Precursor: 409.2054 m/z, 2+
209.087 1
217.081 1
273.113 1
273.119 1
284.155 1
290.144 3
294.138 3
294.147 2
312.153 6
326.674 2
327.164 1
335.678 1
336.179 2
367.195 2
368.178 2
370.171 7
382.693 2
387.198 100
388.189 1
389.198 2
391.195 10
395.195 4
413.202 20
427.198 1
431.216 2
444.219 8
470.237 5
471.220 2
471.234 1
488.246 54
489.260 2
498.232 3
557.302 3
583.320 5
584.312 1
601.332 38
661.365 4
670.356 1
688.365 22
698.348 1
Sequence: ESLTPDR
Confidence in the match: confident
PTMs: none
Calculated mass: 816.3977 Da
Precursor error: -1.8 ppm
Explained intensity: 82%
From protein: Gelsolin-like domain-containing protein (NEF87_004609, A0ABY6HXS0)
Residues: 27-33
Taxon: Candidatus Lokiarchaeum
Order taken from the database: D6-R7
Explained peaks:
217.08: b2+
273.12: y2-NH3+
290.14: y2+
312.15: b3-H2O+
335.68: y6-H2O++
370.17: y3-NH3+
387.20: y3+
413.20: b4-H2O+
431.22: b4+
470.24: y4-H2O+
471.22: y4-NH3+
488.25: y4+
583.32: y5-H2O+
584.31: y5-NH3+
601.33: y5+
670.36: y6-H2O+
688.37: y6+

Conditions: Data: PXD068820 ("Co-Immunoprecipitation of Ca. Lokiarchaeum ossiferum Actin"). Source organism: Candidatus Lokiarchaeum ossiferum. Recorded for this sample: material: formaldehyde-crosslinked cell lysate; treatment: anti-Lokiactin antibody pull-down; extract: immunoprecipitation, on-bead digest. Proteins were digested with trypsin. Measured on timsTOF HT.